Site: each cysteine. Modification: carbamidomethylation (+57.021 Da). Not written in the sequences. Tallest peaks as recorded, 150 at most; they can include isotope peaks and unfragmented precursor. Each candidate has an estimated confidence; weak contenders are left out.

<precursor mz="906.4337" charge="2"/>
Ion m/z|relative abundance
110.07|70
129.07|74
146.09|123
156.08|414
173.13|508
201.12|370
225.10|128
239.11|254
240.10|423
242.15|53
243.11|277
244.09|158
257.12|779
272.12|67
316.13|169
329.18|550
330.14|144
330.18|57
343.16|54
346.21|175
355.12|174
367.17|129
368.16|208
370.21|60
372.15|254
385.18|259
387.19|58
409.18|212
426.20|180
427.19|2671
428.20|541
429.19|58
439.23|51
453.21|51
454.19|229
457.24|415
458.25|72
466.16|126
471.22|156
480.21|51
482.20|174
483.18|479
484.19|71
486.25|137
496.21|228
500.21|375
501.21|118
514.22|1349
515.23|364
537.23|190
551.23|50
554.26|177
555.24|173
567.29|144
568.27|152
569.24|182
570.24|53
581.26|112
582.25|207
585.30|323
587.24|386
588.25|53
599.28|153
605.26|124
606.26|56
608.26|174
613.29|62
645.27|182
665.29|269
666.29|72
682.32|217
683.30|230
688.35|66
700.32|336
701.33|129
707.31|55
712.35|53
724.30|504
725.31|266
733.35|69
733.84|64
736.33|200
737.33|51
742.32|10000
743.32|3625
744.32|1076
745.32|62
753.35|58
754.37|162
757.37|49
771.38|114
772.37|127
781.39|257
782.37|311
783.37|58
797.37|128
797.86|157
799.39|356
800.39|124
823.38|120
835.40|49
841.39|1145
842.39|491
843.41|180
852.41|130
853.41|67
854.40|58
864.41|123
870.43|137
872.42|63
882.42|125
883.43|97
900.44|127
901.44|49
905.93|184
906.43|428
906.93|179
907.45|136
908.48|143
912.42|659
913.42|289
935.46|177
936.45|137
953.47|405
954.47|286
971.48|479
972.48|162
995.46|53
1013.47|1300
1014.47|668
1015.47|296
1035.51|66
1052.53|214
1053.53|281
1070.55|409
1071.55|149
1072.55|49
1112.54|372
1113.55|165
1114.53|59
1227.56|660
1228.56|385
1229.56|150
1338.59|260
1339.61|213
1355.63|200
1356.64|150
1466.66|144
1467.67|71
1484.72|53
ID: SLQQQDVTAVPMSPSSH (0.99)
Mods: none; Molecular formula: C75H122N22O28S; Theoretical neutral mass: 1810.8520 Da; Explained intensity: 82%; Bonds covered: 15 of 16; Taxon: Homo sapiens; Neutral mass: 1810.853 Da
Assigned peaks: 156.08 (y1 +H); 243.11 (y2 +S); 330.14 (y3 +S); 427.19 (y4 +P); 514.22 (y5 +S); 645.27 (y6 +M); 742.32 (y7 +P); 841.39 (y8 +V); 912.42 (y9 +A); 1013.47 (y10 +T); 1112.54 (y11 +V); 1227.56 (y12 +D); 1355.63 (y13 +Q); 201.12 (b2 +SL); 329.18 (b3 +Q); 457.24 (b4 +Q); 585.30 (b5 +Q); 700.32 (b6 +D); 799.39 (b7 +V); 900.44 (b8 +T); 971.48 (b9 +A); 1070.55 (b10 +V); 225.10 (y2-H2O); 409.18 (y4-H2O); 496.21 (y5-H2O); 724.30 (y7-H2O); 823.38 (y8-H2O); 995.46 (y10-H2O); 1338.59 (y13-NH3); 1466.66 (y14-NH3); 733.35 (y14-H2O++); 797.37 (y15-H2O++); 797.86 (y15-NH3++); 854.40 (y16-NH3++); 439.23 (b4-H2O); 567.29 (b5-H2O); 568.27 (b5-NH3); 682.32 (b6-H2O); 683.30 (b6-NH3); 781.39 (b7-H2O); 882.42 (b8-H2O); 953.47 (b9-H2O); 1052.53 (b10-H2O); 1053.53 (b10-NH3); 173.13 (a2); 906.43 (precursor++); 242.15 (int(LQ)); 244.09 (int(QD)); 257.12 (int(QQ)); 272.12 (int(SPS)); 316.13 (int(PMS)); 343.16 (int(QDV)); 370.21 (int(LQQ)); 372.15 (int(QQD)); 385.18 (int(QQQ)); 387.19 (int(DVTA)); 471.22 (int(QQDV)); 500.21 (int(QQQD)); 587.24 (int(PMSPSS)); 110.07 (H immonium); 330.18 (b3 isotope); 428.20 (y4 isotope); 458.25 (b4 isotope); 501.21 (int(QQQD) isotope); 515.23 (y5 isotope); 588.25 (int(PMSPSS) isotope); 701.33 (b6 isotope); 733.84 (y14-H2O++ isotope); 743.32 (y7 isotope); 744.32 (y7 2nd isotope); 745.32 (y7 3rd isotope); 800.39 (b7 isotope); 842.39 (y8 isotope); 883.43 (b8-H2O isotope); 901.44 (b8 isotope); 906.93 (precursor++ isotope); 913.42 (y9 isotope); 954.47 (b9-H2O isotope); 972.48 (b9 isotope); 1014.47 (y10 isotope); 1015.47 (y10 2nd isotope); 1071.55 (b10 isotope); 1072.55 (b10 2nd isotope); 1113.55 (y11 isotope); 1228.56 (y12 isotope); 1229.56 (y12 2nd isotope); 1356.64 (y13 isotope); 1467.67 (y14-NH3 isotope)

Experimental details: Species of origin: Homo sapiens. Fragmentation mode: HCD.